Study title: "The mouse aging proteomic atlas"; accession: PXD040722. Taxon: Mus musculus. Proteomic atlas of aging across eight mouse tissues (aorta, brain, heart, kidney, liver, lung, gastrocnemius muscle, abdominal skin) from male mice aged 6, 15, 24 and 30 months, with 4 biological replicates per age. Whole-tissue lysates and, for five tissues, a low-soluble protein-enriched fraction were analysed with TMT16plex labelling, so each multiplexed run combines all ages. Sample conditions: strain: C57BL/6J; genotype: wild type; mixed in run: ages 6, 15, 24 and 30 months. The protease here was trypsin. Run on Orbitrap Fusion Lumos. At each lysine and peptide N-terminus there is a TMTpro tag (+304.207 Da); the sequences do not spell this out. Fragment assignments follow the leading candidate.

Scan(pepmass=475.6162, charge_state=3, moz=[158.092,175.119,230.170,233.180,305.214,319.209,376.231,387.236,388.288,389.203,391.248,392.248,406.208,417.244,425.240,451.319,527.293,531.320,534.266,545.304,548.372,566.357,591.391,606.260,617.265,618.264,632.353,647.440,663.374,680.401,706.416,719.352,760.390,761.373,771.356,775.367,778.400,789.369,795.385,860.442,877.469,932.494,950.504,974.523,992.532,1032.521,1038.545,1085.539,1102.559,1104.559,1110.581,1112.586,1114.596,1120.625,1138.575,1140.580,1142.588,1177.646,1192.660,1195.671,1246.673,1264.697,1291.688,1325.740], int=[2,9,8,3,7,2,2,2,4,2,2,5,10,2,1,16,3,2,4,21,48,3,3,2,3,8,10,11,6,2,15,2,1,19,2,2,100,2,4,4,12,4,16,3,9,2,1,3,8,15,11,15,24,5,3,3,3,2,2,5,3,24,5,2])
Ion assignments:
y1	451.319
y2	548.372
y3	647.440
b1	392.248
b3	663.374
b4	778.400
b5	877.469
b6	974.523
b2-17	531.320
b4-18	760.390
b4-17	761.373
b5-17	860.442
cleaved tag	305.214
Suggested sequence: SRDDVPK
Match confidence: very high
Modified residues: only the fixed ones
Chemical formula: C49[13C]14H107N13[15N]4O19
Explained intensity: 44%
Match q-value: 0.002
Species: Mus musculus
Measured neutral mass: 1423.827 Da